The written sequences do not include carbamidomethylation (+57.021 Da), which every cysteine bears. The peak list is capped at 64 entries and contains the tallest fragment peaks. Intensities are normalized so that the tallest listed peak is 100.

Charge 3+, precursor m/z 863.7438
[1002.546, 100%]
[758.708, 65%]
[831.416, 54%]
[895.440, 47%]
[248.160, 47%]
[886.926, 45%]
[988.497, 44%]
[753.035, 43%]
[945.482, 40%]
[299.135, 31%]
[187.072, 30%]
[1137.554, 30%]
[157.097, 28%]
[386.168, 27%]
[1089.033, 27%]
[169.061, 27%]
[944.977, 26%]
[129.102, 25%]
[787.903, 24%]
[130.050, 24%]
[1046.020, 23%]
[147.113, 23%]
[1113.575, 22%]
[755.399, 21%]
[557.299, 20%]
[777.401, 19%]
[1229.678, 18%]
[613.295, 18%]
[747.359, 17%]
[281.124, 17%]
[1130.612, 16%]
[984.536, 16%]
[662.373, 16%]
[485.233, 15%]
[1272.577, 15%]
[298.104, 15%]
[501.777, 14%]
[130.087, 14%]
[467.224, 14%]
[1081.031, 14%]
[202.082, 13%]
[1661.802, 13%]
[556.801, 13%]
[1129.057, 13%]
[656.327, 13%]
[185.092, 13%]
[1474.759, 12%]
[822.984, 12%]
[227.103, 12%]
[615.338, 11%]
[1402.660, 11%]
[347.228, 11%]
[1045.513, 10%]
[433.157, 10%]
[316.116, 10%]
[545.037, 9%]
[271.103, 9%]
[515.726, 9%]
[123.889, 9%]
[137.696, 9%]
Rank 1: EGEPSNSVQSTDEVQPKN[+0.9840]SVEVTK
Posterior probability: 0.99
Also possible: none in contention
Modified residues: deamidation on N18
Calculated monoisotopic mass: 2588.2089 Da
Mass error: +0.2 ppm
Explained intensity: 83%
Bond coverage: 17 of 23
Protein match: Venom dipeptidyl peptidase 4 (LOC113501552, A0A7E5WD01)
Location: 433-456
Observed mass: 2588.210 Da
Annotated peaks:
129.102,y1-H2O
130.087,y1-NH3
147.113,y1
157.097,PS-CO internal
169.061,b2-H2O
185.092,PS internal
187.072,b2
202.082,SN internal
227.103,EP internal
248.160,y2
281.124,PSN-H2O internal
298.104,b3-H2O
299.135,PSN internal
316.116,b3
347.228,y3
386.168,PSNS internal
433.157,STDE internal
485.233,PSNSV internal
501.777,y9²⁺
556.801,y10-H2O²⁺
557.299,y10-NH3²⁺
613.295,PSNSVQ internal
615.338,y11²⁺
656.327,PKN[+0.9840]SVE internal
662.373,y6
758.708,y21³⁺
777.401,y7
787.903,y14²⁺
831.416,y15²⁺
886.926,y16-NH3²⁺
895.440,y16²⁺
944.977,y17²⁺
945.482,y17²⁺ iso1
984.536,y9-H2O
988.497,y18²⁺
1002.546,y9
1045.513,y19²⁺
1046.020,y19²⁺ iso1
1089.033,y20²⁺
1113.575,y10-NH3
1129.057,y21-NH3²⁺
1130.612,y10
1137.554,y21²⁺
1229.678,y11
1661.802,y15

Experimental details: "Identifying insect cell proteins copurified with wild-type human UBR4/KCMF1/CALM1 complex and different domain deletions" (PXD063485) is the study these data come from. Source species: Trichoplusia ni. Proteolytic enzyme: trypsin. MS2 spectra: HCD, acquired on Orbitrap Exploris 480.